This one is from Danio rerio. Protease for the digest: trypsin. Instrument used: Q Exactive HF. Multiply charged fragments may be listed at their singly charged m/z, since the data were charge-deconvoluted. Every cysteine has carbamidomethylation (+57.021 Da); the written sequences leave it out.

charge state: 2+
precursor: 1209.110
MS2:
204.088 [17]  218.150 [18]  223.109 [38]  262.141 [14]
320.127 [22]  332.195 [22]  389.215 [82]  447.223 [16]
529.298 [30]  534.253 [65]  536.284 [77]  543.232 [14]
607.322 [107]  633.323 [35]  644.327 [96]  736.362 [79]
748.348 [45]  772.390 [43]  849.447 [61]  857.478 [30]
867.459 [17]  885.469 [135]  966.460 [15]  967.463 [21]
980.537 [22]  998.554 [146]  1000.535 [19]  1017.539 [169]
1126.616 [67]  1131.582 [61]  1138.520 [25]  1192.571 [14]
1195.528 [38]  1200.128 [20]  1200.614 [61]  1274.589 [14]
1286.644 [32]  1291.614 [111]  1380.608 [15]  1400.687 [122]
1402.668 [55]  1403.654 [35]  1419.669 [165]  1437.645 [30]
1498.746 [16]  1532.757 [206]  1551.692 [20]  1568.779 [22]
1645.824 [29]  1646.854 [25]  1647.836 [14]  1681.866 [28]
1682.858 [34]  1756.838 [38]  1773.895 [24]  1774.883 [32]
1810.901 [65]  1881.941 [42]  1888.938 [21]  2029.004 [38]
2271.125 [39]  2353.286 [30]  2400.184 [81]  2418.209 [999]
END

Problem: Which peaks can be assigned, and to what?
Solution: 1532.757 is y14, 1017.539 is y10, 1419.669 is y13, 998.554 is b9, 885.469 is b8, 1400.687 is b12, 1291.614 is y12, 607.322 is y6, 644.327 is b6, 389.215 is y4, 736.362 is y7, 536.284 is y5, 1126.616 is b10, 1810.901 is b16, 1131.582 is y11, 849.447 is y8, 772.390 is b7, 1881.941 is b17, 2271.125 is b21, 2029.004 is b18, 1682.858 is b15 isotope, 1286.644 is b11, 529.298 is b5, 857.478 is a8, 1681.866 is b15, 1773.895 is y16, 980.537 is b9-H2O, 332.195 is y3, 1568.779 is b14, 1888.938 is y17, 218.150 is y2, 867.459 is b8-H2O, 1274.589 is y12-NH3

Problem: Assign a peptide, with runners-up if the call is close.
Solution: KGTLEDQIIQCNPALEAFGNAK - 99%